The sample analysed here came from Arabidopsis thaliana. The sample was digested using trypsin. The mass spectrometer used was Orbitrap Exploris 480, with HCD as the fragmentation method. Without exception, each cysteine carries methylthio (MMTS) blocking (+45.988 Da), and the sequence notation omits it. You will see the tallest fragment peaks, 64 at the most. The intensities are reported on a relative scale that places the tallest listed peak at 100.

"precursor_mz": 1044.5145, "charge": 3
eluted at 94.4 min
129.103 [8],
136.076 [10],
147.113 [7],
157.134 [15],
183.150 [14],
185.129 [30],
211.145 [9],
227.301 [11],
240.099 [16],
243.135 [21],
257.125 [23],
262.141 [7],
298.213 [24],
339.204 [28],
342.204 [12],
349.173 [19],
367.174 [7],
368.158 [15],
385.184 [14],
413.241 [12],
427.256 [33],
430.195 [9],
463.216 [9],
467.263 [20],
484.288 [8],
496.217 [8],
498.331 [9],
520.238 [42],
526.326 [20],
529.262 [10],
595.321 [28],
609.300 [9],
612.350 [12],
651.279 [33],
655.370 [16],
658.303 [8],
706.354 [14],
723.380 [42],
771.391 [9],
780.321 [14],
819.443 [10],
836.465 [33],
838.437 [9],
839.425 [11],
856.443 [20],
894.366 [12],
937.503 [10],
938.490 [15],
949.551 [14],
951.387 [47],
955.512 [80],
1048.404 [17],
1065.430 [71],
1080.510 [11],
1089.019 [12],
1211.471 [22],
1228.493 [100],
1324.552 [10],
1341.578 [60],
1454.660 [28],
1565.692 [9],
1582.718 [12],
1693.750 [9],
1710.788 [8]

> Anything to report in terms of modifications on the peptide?
No.

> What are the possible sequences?
- ALLEVESNVPIQQQQLLYNGNEMGNSDK [high, 99%]

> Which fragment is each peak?
129.103 (y1-H2O), 136.076 (immonium Y), 147.113 (y1), 157.134 (a2), 183.150 (PI-CO internal), 185.129 (b2), 211.145 (PI internal), 243.135 (LE internal), 257.125 (QQ internal), 262.141 (y2), 298.213 (b3), 339.204 (PIQ internal), 342.204 (LEV internal), 349.173 (y3), 385.184 (QQQ internal), 427.256 (b4), 430.195 (VESN internal), 463.216 (y4), 467.263 (PIQQ internal), 498.331 (a5), 520.238 (y5), 526.326 (b5), 595.321 (PIQQQ internal), 651.279 (y6), 655.370 (b6), 723.380 (PIQQQQ internal), 780.321 (y7), 838.437 (b8-H2O), 839.425 (b8-NH3), 856.443 (b8), 894.366 (y8), 937.503 (b9-H2O), 938.490 (b9-NH3), 951.387 (y9), 955.512 (b9), 1048.404 (y10-NH3), 1065.430 (y10), 1080.510 (y19-NH3++), 1089.019 (y19++), 1211.471 (y11-NH3), 1228.493 (y11), 1324.552 (y12-NH3), 1341.578 (y12), 1454.660 (y13), 1565.692 (y14-NH3), 1582.718 (y14), 1693.750 (y15-NH3), 1710.788 (y15)

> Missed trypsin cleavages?
Zero missed sites.

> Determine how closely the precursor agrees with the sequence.
Using the theoretical m/z of 1044.5153, one obtains an error of -0.8 ppm.

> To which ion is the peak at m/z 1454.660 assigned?
For m/z 1454.660, the assignment is y13: the last 13 residues (LLYNGNEMGNSDK), charge 1+.